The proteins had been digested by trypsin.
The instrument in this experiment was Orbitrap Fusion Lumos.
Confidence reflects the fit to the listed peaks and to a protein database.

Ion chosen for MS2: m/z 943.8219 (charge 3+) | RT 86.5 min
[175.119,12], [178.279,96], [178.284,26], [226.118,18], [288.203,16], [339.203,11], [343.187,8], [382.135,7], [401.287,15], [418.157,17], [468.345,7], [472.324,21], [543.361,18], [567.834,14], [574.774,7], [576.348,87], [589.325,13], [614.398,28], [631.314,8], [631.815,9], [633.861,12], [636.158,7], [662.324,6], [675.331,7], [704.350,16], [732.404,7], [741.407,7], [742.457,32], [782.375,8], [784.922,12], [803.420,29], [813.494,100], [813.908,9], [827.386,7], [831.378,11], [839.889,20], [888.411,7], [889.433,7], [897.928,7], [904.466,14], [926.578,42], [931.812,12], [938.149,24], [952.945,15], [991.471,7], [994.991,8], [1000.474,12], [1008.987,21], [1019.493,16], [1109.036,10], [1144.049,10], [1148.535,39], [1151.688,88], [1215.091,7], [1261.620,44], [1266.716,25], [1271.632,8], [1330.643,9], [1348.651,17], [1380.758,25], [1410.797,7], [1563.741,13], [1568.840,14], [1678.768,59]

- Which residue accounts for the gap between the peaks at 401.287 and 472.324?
  The distance between the peaks is 71.037, which fits the residue mass of alanine (A), 71.037.

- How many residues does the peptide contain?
  25 residues in total.

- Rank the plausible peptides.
  #1 RWFVDVTDELSTNDPQIAQAAALLR, almost certain

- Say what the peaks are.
    175.119 y1
  226.118 int. PQ
  288.203 y2
  339.203 int. PQI
  343.187 b2
  401.287 y3
  418.157 int. STND
  472.324 y4
  543.361 y5
  567.834 y11-17^2
  574.774 b9^2
  576.348 y11^2
  589.325 b4
  614.398 y6
  631.314 b10^2
  631.815 b10^2 13C
  633.861 y12^2
  704.350 b5
  732.404 y14-18^2
  741.407 y14^2
  742.457 y7
  782.375 b13^2
  784.922 y15^2
  803.420 b6
  813.494 y8
  831.378 b14-17^2
  839.889 b14^2
  888.411 b15^2
  904.466 b7
  926.578 y9
  938.149 parent-17^3
  1000.474 b17-17^2
  1008.987 b17^2
  1019.493 b8
  1144.049 b20^2
  1148.535 b9
  1151.688 y11
  1215.091 b22^2
  1261.620 b10
  1266.716 y12
  1271.632 b23^2
  1330.643 b11-18
  1348.651 b11
  1380.758 y13
  1563.741 b13
  1568.840 y15
  1678.768 b14